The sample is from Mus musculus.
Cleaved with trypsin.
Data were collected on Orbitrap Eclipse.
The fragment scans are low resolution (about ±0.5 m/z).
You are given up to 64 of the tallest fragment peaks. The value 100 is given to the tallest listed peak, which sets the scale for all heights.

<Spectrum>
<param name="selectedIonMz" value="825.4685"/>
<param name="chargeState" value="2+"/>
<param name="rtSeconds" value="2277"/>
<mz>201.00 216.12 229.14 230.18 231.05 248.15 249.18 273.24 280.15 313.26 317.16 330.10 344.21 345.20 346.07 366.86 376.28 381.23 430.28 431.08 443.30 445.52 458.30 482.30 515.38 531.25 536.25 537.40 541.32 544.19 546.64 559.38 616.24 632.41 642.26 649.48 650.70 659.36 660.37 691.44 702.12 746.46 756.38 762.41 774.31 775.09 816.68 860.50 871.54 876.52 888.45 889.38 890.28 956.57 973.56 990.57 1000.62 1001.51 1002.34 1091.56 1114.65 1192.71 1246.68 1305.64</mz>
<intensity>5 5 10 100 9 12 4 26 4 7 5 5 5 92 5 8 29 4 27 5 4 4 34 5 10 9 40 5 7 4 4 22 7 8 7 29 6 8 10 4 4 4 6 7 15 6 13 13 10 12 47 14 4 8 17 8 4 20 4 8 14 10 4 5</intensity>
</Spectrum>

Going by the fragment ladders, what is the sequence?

The precursor at m/z 825.4685 with charge 2+ has a neutral mass of 1648.922 Da.

y series | from C-terminus | start H2O + H+ (19.018):
y1 376.28: +357.26 = K(+229.16)
y2 536.25: +159.97 = C(+57.02)
y3 649.48: +113.23 = L/I
y4 762.41: +112.93 = L/I
y5 876.52: +114.11 = N
y6 990.57: +114.05 = N
y7 1091.56: +100.99 = T
y8 1192.71: +101.15 = T
y9 1305.64: +112.93 = L/I
End of the y ladder to MH+: 344.29 = D with the terminal +229.16

In the b series, reading runs from the N-terminus and begins at a proton (1.007):
b1 345.20: +344.19 = D with the terminal +229.16
b2 458.30: +113.10 = L/I
b3 559.38: +101.08 = T
b4 660.37: +100.99 = T
b5 774.31: +113.94 = N
b6 888.45: +114.14 = N
b7 1001.51: +113.06 = L/I
b8 1114.65: +113.14 = L/I
Last b ion to whole peptide (MH+, less water): 517.27 = tentatively C(+57.02) + K(+229.16), order unknown

This spectrum was matched to [TMT6plex]-DLTTNNILC[Carbamidomethyl]K[TMT6plex], which has a computed mass of 1648.922 Da. Caveat: nothing in these steps tells L from I.

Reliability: very strong
Peaks accounted for: a1+ at 317.16, b1+ at 345.20, y1+ at 376.28, a2+ at 430.28, b2+ at 458.30, a3+ at 531.25, y2+ at 536.25, y2+ isotope at 537.40, b3-H2O+ at 541.32, b3+ at 559.38, b4-H2O+ at 642.26, y3+ at 649.48, b4+ at 660.37, a5+ at 746.46, b5-H2O+ at 756.38, y4+ at 762.41, b5+ at 774.31, parent-H2O++ at 816.68, a6+ at 860.50, y5+ at 876.52, b6+ at 888.45, b6+ isotope at 889.38, y6-NH3+ or a7+ at 973.56, y6+ at 990.57, b7+ at 1001.51, b7+ isotope at 1002.34, y7+ at 1091.56, b8+ at 1114.65, y8+ at 1192.71, a9+ at 1246.68, y9+ at 1305.64